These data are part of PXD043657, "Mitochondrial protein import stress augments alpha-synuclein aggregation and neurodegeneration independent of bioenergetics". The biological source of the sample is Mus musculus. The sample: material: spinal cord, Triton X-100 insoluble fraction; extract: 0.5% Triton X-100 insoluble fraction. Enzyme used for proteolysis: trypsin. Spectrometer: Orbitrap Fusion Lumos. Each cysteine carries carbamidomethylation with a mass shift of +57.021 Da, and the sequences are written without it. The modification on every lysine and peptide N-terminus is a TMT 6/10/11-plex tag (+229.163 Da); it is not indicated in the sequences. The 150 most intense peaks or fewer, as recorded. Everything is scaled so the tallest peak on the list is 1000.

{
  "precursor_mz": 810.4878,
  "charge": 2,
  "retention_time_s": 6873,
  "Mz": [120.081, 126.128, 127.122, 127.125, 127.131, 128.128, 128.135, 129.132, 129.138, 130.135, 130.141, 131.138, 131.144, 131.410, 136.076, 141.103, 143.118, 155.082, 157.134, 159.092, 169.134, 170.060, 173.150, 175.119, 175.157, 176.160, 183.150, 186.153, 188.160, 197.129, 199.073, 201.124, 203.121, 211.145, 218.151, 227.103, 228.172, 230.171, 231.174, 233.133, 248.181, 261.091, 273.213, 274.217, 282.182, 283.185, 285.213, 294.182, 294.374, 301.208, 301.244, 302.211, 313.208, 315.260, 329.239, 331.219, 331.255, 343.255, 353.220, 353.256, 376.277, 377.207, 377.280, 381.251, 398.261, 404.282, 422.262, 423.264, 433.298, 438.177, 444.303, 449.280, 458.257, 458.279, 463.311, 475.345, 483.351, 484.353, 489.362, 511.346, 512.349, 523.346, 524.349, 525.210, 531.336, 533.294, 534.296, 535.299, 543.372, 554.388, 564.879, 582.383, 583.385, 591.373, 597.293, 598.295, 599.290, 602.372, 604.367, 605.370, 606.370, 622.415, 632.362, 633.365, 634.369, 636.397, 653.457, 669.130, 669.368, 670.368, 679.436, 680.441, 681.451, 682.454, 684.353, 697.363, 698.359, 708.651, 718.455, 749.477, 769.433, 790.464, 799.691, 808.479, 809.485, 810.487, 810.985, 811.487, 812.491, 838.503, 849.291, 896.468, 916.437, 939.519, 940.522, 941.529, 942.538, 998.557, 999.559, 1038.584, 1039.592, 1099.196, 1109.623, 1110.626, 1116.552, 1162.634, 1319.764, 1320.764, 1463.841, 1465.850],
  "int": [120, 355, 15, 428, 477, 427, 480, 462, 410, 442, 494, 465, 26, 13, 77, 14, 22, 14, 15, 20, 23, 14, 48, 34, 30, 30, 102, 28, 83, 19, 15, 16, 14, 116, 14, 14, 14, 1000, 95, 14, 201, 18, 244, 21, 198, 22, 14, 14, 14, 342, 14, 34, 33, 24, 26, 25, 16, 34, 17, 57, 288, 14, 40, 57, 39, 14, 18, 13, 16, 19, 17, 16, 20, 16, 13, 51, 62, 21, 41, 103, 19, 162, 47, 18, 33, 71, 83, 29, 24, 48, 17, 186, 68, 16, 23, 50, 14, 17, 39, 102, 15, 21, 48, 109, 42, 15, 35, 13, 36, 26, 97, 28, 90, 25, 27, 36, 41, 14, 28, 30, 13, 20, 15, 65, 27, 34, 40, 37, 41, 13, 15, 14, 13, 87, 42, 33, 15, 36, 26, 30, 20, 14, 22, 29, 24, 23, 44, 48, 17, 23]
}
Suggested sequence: APLAVMEGVFK
Confidence: high
Formula: C70[13C]8H128N14[15N]2O18S | Theoretical neutral mass: 1618.9522 Da | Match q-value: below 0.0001 | Protein: ubiquitinyl hydrolase 1 (Usp31, E9Q6Y8) | Observed mass: 1618.961 Da | Order taken from the database: none
Matched peaks: F immonium at 120.081; tag reporter at 126.128; tag reporter at 127.122; tag reporter at 127.125; tag reporter at 127.131; tag reporter at 128.128; tag reporter at 128.135; tag reporter at 129.132; tag reporter at 129.138; tag reporter at 130.135; tag reporter at 130.141; tag reporter at 131.138; tag reporter at 131.144; intact tag at 230.171; intact tag 13C at 231.174; a1 at 273.213; a1 13C at 274.217; int. PLA at 282.182; int. PLA 13C at 283.185; b1 at 301.208; b1 13C at 302.211; y1 at 376.277; y1 13C at 377.280; int. PLAV at 381.251; b2 at 398.261; a3 at 483.351; a3 13C at 484.353; b3 at 511.346; b3 13C at 512.349; y2 at 523.346; y2 13C at 524.349; a4 at 554.388; b4 at 582.383; b4 13C at 583.385; y3 at 622.415; a5 at 653.457; y4 at 679.436; y4 13C at 680.441; b5 at 681.451; b5 13C at 682.454; y5-H2O at 790.464; y5 at 808.479; y5 13C at 809.485; parent^2 at 810.487; parent^2 13C at 810.985; parent^2 13C2 at 811.487; b6 at 812.491; y6 at 939.519; y6 13C at 940.522; y6 13C2 at 941.529; y6 13C3 at 942.538; b8 at 998.557; b8 13C at 999.559; y7 at 1038.584; y7 13C at 1039.592; y8 at 1109.623; y8 13C at 1110.626; y10 at 1319.764; y10 13C at 1320.764